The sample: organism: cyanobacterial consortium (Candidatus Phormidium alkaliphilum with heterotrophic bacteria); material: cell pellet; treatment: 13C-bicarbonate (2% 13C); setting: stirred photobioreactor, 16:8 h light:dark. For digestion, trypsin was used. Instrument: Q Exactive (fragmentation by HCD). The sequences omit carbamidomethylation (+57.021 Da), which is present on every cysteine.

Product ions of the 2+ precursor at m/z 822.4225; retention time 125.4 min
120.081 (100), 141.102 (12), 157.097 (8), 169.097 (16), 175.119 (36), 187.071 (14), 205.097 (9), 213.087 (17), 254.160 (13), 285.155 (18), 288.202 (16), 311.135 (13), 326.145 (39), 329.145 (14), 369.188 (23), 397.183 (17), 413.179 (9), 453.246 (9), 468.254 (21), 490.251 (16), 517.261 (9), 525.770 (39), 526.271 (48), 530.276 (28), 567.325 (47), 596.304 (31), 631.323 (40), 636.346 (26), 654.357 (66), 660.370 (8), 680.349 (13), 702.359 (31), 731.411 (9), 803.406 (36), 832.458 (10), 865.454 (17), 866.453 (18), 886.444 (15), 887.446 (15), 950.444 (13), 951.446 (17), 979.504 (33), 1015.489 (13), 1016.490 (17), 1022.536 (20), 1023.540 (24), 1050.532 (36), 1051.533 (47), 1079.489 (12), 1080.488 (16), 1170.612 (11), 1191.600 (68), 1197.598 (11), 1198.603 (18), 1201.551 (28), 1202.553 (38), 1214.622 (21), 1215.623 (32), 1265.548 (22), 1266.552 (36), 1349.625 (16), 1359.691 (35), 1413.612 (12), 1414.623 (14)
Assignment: VGQPAPDFTATAVVDR
Confidence: 99%
Mods: none
Molecular formula: C72H114N20O24
Theoretical neutral mass: 1642.8315 Da
Precursor error: -0.6 ppm
Explained intensity: 22%
Neutral mass: 1642.830 Da
Stretches of unproven order: V1-G2, P4-A5, P6-F8, T11-D15
Peak identities:
120.081 100 Imm-F
141.102 12 n/a
157.097 8 b2+
169.097 16 n/a
175.119 36 y1+
187.071 14 n/a
205.097 9 n/a
213.087 17 n/a
254.160 13 n/a
285.155 18 b3+
288.202 16 n/a
311.135 13 n/a
326.145 39 n/a
329.145 14 n/a
369.188 23 n/a
397.183 17 n/a
413.179 9 n/a
453.246 9 b5+
468.254 21 n/a
490.251 16 n/a
517.261 9 n/a
525.770 39 n/a
526.271 48 n/a
530.276 28 n/a
567.325 47 n/a
596.304 31 y11++
631.323 40 n/a
636.346 26 n/a
654.357 66 n/a
660.370 8 y6+
680.349 13 y13++
702.359 31 n/a
731.411 9 y7+
803.406 36 n/a
832.458 10 y8+
865.454 17 n/a
866.453 18 n/a
886.444 15 n/a
887.446 15 n/a
950.444 13 n/a
951.446 17 n/a
979.504 33 n/a
1015.489 13 n/a
1016.490 17 n/a
1022.536 20 n/a
1023.540 24 n/a
1050.532 36 n/a
1051.533 47 n/a
1079.489 12 n/a
1080.488 16 n/a
1170.612 11 n/a
1191.600 68 y11+
1197.598 11 n/a
1198.603 18 n/a
1201.551 28 n/a
1202.553 38 n/a
1214.622 21 n/a
1215.623 32 n/a
1265.548 22 n/a
1266.552 36 n/a
1349.625 16 n/a
1359.691 35 y13+
1413.612 12 n/a
1414.623 14 n/a